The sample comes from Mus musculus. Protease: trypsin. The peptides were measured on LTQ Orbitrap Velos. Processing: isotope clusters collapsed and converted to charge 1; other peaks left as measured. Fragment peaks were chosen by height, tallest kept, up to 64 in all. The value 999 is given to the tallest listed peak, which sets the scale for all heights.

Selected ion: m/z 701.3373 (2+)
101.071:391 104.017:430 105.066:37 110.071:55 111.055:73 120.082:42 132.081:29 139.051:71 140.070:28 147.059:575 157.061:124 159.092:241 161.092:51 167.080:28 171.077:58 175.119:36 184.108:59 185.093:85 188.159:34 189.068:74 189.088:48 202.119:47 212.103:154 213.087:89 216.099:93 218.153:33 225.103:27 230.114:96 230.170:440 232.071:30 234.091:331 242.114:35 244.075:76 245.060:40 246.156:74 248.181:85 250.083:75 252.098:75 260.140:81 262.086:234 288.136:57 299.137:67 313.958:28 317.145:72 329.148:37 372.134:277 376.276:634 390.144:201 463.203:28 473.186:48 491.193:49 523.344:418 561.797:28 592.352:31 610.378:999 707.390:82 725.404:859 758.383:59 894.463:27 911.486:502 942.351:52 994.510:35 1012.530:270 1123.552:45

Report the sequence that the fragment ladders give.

The precursor is at m/z 701.3373, its charge is 2+, and its neutral mass is 1400.660 Da.

From the C-terminus, the y series, with water plus one proton (19.018) as its origin:
y1 376.276: +357.258 = K(+229.16)
y2 523.344: +147.068 = F
y3 610.378: +87.034 = S
y4 725.404: +115.026 = D
y5 911.486: +186.082 = W
y6 1012.530: +101.044 = T
Whole peptide (MH+) minus the last y ion: 389.14 = a gap, left open

In the b series, reading runs from the N-terminus and begins at a proton (1.007):
b2 262.086: +261.079 = maybe C(+71.04) + S, or M(+15.99) + N; order not shown
b3 390.144: +128.058 = Q
b4 491.193: +101.049 = T

Together the steps give <gap 261.079>QTWDSFK[TMT6plex], with each open stretch written as its mass.

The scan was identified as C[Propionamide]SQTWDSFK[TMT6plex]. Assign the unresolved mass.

Gap 261.079 -> C[Propionamide]S (261.078)
The peptide's calculated mass is 1400.660 Da.

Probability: 99%
Peak annotations: 101.071 = Q immonium; 120.082 = F immonium; 147.059 = a1; 159.092 = W immonium; 202.119 = int(QT-CO); 212.103 = int(QT-H2O); 216.099 = int(SQ); 230.114 = int(QT); 230.170 = cleaved tag; 234.091 = a2; 244.075 = b2-H2O; 260.140 = int(TW-CO); 262.086 = b2; 288.136 = int(TW); 299.137 = int(SQT-H2O); 317.145 = int(SQT); 372.134 = b3-H2O; 376.276 = y1; 390.144 = b3; 473.186 = b4-H2O; 491.193 = b4; 523.344 = y2; 561.797 = y7-H2O^2; 610.378 = y3; 707.390 = y4-H2O; 725.404 = y4; 894.463 = y5-NH3; 911.486 = y5; 1012.530 = y6